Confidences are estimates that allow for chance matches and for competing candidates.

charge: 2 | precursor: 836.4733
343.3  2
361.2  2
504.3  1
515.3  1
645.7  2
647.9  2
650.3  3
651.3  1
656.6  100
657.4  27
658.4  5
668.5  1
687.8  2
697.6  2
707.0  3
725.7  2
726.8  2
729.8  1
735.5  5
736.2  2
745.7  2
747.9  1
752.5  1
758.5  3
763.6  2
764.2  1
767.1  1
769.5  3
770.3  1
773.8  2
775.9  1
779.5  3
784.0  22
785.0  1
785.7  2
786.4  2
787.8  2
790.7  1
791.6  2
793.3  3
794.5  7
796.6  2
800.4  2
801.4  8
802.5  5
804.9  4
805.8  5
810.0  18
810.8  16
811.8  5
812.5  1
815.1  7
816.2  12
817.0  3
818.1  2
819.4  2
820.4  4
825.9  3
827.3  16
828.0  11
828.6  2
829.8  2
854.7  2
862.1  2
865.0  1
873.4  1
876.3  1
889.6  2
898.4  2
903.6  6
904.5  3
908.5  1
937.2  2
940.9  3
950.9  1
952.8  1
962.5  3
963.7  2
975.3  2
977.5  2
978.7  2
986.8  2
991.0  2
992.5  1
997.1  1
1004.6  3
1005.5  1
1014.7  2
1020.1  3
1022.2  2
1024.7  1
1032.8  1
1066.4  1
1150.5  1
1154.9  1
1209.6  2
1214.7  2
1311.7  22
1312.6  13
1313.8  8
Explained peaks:
361.2 → b4
650.3 → b7-H2O
651.3 → b7-H2O isotope
656.6 → y12++
735.5 → y14++
769.5 → b8
770.3 → b8 isotope
827.3 → prec-H2O++
903.6 → y8
904.5 → y8 isotope
1004.6 → y9
1005.5 → y9 isotope
1214.7 → y11
1311.7 → y12
1312.6 → y12 isotope
Suggested sequence: TTGTPPLTGTQLMLLK
Estimated probability: 99%
Modifications: none
Molecular formula: C74H130N18O23S
Theoretical neutral mass: 1670.9277 Da
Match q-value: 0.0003
Measured neutral mass: 1670.932 Da
Residues whose order the peaks leave open: G3-T4, P6-L7, G9-K16

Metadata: Sample from Eubacterium limosum. The sample: strain: ATCC 8486; genome: CP019962.1; material: cells; treatment: gamma-butyrobetaine as growth substrate; dose: 50 mM; medium: defined anaerobic low salt medium. Proteins were digested with trypsin. Measured on Orbitrap Fusion. Expect fragment mass errors of up to 0.5 m/z.